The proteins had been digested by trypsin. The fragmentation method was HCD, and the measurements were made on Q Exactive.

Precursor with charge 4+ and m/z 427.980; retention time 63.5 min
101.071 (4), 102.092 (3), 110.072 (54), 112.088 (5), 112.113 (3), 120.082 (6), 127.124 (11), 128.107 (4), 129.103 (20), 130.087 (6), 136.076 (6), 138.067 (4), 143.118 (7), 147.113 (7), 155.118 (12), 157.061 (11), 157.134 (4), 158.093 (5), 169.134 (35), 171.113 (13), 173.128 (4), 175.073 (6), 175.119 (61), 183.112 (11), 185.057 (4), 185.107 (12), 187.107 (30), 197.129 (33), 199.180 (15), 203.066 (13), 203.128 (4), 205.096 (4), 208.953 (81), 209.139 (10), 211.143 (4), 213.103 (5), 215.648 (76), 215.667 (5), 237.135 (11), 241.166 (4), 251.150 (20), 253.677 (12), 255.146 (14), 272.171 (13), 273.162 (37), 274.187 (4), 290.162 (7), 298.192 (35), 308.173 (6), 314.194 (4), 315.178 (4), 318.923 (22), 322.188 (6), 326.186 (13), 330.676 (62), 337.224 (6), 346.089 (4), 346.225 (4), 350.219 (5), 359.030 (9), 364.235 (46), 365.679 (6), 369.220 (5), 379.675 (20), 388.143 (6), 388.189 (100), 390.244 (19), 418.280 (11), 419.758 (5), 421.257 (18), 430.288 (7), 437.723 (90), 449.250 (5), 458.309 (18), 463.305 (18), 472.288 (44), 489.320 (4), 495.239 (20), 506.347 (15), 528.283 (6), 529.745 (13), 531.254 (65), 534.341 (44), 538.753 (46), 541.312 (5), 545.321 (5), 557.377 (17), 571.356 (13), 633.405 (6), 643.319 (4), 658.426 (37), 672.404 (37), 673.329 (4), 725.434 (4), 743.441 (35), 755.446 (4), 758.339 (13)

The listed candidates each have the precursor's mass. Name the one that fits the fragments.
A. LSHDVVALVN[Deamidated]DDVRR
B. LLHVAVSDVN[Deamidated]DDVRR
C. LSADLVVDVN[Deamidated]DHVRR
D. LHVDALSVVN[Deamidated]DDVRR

LLHVAVSDVN[Deamidated]DDVRR, option B.

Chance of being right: 99%
Peak labels:
y1 175.119
y3 430.288
y3++ 215.648
y4 545.321
y4++ 273.162
y5++ 330.676
y6++ 388.189
y7++ 437.723
y8++ 495.239
y9++ 538.753
b3 364.235
b4 463.305
b5 534.341
b6 633.405
y1-NH3 158.093
y2-NH3 314.194
y5-NH3 643.319
y6-NH3 758.339
y6-NH3++ 379.675
y9-H2O++ 529.745
b3-H2O 346.225
a2 199.180
a5 506.347
int(VA-CO) 143.118
int(VA) 171.113
int(SD-CO) 175.073
int(SD-H2O) 185.057
int(VS) 187.107
int(SD) 203.066
int(HV-CO) 209.139
int(HV) 237.135
int(LH) 251.150
int(HVA) 308.173
int(N[Deamidated]DD) 346.089
int(LHV) 350.219
int(LHVA) 421.257
immonium H 110.072
immonium R-NH3 112.088